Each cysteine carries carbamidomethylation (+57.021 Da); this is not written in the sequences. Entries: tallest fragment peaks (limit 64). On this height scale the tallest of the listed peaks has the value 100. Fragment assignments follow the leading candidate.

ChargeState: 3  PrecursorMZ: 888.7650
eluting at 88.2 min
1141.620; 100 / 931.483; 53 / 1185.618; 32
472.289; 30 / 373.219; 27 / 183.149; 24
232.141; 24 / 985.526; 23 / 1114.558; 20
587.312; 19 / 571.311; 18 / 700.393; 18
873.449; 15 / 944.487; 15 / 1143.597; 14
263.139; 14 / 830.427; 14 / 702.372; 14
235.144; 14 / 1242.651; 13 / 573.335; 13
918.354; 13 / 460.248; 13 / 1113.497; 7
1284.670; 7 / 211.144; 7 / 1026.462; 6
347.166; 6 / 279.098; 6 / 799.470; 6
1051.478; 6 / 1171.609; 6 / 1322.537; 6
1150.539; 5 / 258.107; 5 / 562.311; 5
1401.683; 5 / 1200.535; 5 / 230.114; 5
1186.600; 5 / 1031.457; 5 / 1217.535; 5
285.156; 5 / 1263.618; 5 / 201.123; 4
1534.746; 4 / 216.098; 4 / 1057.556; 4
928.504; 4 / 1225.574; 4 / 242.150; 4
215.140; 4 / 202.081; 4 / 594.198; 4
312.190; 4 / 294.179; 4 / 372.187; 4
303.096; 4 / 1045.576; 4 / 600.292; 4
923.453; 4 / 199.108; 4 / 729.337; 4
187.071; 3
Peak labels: 242.150 = b2 | 258.107 = AEG internal | 285.156 = y5-H2O++ | 373.219 = y3 | 472.289 = y4 | 587.312 = y5 | 700.393 = y6 | 799.470 = y7 | 918.354 = b8 | 928.504 = y8 | 985.526 = y9 | 1031.457 = b9 | 1113.497 = b10-NH3 | 1114.558 = y10 | 1185.618 = y11 | 1200.535 = b11-NH3 | 1217.535 = b11 | 1284.670 = y12 | 1534.746 = y14
Possible peptides: {"LQCNSEGELVSYVAEGEVLDVPTR": "confident"}
Monoisotopic mass: 2663.2749 Da
Precursor error: -0.6 ppm
Matched intensity: 33%
Observed mass: 2663.273 Da
Order not shown by the fragments: L1-Q2, C3-E8, P22-R24
Likely co-fragmented peptide: AVNSLDEEGEYDVTPITQEIIDGR, charge 3, m/z 888.43; its peaks: 232.141 = y2 | 347.166 = y3 | 372.187 = b4 | 460.248 = y4 | 573.335 = y5 | 600.292 = b6 | 702.372 = y6 | 729.337 = b7 | 830.427 = y7 | 931.483 = y8 | 1141.620 = y10 | 1322.537 = b12

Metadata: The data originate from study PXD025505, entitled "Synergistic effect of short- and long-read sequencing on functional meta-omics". Conditions of this sample: organism: human gut metagenome; material: feces; clinical group: healthy; extract: protein fraction from sequential DNA/RNA/protein extraction, in-gel tryptic digest. Peptides were produced with trypsin as the protease. Data were collected on Q Exactive HF.